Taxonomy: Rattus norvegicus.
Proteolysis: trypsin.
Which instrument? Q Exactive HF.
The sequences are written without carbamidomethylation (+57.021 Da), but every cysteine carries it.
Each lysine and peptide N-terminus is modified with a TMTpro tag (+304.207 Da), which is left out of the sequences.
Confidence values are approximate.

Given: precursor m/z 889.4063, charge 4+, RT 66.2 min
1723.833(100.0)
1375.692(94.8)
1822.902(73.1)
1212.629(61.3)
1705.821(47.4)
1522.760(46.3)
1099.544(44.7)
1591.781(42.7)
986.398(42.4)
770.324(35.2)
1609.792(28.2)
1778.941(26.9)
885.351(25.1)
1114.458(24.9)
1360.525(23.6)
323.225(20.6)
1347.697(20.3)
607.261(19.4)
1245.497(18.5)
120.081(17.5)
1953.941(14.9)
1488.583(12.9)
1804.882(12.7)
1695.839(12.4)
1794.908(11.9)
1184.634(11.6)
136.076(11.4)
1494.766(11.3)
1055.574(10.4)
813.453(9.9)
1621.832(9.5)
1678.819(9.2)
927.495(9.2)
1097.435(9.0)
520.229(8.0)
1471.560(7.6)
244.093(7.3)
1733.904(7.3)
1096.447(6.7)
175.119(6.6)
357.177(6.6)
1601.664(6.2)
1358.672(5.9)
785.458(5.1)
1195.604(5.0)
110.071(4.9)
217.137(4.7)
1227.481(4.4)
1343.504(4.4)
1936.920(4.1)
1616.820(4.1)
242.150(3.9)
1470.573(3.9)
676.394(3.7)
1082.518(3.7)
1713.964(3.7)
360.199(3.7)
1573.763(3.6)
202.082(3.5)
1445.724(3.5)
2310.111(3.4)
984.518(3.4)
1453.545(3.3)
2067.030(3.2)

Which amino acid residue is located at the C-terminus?
That is arginine (R).

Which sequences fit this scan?
#1 VSQGHNGDLYFSNVMLQDMQTDYSCNAR 99%

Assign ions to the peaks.
b(13) (1723.83), b(10) (1375.69), b(14) (1822.90), b(9) (1212.63), b(13)-H2O (1705.82), b(11) (1522.76), b(8) (1099.54), b(12)-H2O (1591.78), y(8) (986.40), y(6) (770.32), b(12) (1609.79), y(7) (885.35), y(9) (1114.46), y(11) (1360.53), a(10) (1347.70), y(5) (607.26), y(10) (1245.50), immonium F (120.08), b(15) (1953.94), y(12) (1488.58), b(14)-H2O (1804.88), a(13) (1695.84), a(14) (1794.91), a(9) (1184.63), immonium Y (136.08), a(11) (1494.77), b(5) (813.45), b(6) (927.50), y(9)-NH3 (1097.44), y(4) (520.23), y(12)-NH3 (1471.56), QD internal (244.09), y(9)-H2O (1096.45), y(1) (175.12), LQD internal (357.18), y(13) (1601.66), b(10)-NH3 (1358.67), a(5) (785.46), b(9)-NH3 (1195.60), immonium H (110.07), y(10)-H2O (1227.48), y(11)-NH3 (1343.50), b(15)-NH3 (1936.92), LQ internal (242.15), y(12)-H2O (1470.57), b(4) (676.39), b(8)-NH3 (1082.52), y(3) (360.20), SN internal (202.08), b(18) (2310.11), b(7) (984.52), b(16) (2067.03)

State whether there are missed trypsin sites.
No missed sites.

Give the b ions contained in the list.
b4, b5, b6, b7, b8, b9, b10, b11, b12, b13, b14, b15, b16 and b18.